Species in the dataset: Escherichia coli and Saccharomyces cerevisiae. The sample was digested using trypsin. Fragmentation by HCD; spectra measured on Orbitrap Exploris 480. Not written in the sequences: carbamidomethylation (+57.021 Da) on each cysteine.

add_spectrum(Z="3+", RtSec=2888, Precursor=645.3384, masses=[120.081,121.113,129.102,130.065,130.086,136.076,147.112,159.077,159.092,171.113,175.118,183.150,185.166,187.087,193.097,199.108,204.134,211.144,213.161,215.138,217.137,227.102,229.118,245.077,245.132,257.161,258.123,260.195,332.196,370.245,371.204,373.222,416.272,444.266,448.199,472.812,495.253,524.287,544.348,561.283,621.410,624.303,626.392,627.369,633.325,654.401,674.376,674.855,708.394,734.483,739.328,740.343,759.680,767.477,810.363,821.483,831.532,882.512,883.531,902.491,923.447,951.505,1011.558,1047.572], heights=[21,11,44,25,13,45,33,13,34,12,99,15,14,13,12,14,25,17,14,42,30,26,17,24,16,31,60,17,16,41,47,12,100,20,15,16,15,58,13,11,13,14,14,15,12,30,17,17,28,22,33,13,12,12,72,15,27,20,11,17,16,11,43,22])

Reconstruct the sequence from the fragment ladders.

A precursor at m/z 645.3384 with charge 3+ means a neutral mass of 1932.993 Da.

The y ladder begins at 19.018 (water plus a proton) and is read from the C-terminus:
y1 147.112: +128.094 = K
y2 204.134: +57.022 = G
y3 332.196: +128.062 = Q
y4 495.253: +163.057 = Y
y5 624.303: +129.050 = E
y6 739.328: +115.025 = D
y7 810.363: +71.035 = A
y8 923.447: +113.084 = L/I
Whole peptide (MH+) minus the last y ion: 1010.55 = a gap that this step does not resolve

For the b series, read from the N-terminus and start from a proton (1.007):
b(n) 373.222: +372.215 = a gap that this step does not resolve
b(n) 444.266: +71.044 = A
b(n) 654.401: +210.135 = a mass that would fit L/I + P
b(n) 767.477: +113.076 = L/I
b(n) 882.512: +115.035 = D
b(n) 1011.558: +129.046 = E

These steps get as far as <372.215>A<210.135>LDELADEYQGK, leaving the gaps open. I and L are not distinguished.

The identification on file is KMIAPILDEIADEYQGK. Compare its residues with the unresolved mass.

- KMI: calculated 372.220, observed 372.215
- PI: calculated 210.137, observed 210.135
The peptide's calculated mass is 1932.987 Da.

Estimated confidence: confident
Fragment assignments:
416.272,a4
810.363,y7
524.287,b5-NH3
136.076,imm. Y
129.102,y1-H2O
1011.558,b9
147.112,y1
739.328,y6
654.401,b6
204.134,y2
882.512,b8
444.266,b4
332.196,y3
923.447,y8
495.253,y4
624.303,y5
130.086,y1-NH3
373.222,b3
767.477,b7